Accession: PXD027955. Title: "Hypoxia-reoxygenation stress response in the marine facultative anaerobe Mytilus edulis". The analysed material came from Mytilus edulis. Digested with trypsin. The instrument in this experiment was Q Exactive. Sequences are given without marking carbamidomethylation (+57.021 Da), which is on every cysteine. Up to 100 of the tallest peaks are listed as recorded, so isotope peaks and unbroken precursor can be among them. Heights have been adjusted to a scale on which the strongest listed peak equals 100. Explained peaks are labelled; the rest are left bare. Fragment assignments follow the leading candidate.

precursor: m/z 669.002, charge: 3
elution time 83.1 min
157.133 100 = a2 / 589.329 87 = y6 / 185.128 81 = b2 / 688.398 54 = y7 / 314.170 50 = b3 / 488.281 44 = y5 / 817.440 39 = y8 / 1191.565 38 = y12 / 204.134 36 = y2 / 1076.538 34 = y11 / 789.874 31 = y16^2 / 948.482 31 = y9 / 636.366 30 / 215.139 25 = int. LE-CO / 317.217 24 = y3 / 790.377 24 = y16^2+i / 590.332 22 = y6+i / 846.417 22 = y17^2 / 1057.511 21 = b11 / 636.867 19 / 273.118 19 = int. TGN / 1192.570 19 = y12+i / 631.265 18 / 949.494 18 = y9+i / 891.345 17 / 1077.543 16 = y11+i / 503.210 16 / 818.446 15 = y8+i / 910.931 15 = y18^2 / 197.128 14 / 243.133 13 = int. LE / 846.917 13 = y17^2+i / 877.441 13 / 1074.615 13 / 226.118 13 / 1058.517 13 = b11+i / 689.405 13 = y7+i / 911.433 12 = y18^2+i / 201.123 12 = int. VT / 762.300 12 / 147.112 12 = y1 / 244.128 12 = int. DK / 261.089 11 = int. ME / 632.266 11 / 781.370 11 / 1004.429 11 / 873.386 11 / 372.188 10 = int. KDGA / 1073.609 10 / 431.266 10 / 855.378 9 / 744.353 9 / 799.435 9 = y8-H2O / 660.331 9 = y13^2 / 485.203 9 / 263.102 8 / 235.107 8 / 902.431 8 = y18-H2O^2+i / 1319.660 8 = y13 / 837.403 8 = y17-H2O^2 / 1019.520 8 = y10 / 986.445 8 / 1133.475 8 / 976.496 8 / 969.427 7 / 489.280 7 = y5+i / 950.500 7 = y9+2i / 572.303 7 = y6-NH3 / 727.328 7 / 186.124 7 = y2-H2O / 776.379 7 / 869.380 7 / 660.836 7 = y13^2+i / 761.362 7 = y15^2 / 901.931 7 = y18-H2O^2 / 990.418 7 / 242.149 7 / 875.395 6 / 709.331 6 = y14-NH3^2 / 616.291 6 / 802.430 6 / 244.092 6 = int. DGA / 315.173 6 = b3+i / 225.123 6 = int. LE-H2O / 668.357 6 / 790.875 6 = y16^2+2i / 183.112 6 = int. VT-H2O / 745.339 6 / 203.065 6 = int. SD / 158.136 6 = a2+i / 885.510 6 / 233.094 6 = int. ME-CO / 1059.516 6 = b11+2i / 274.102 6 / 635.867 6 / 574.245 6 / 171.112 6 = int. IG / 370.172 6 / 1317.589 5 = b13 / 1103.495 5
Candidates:
1. ALEIGSDKDGAMEVTGNLGK | very high
Modified residues: none | Formula: C83H141N23O32S | Monoisotopic mass: 2003.9834 Da | Backbone bonds with an ion: 16 of 19 | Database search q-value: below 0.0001 | Precursor neutral mass: 2003.984 Da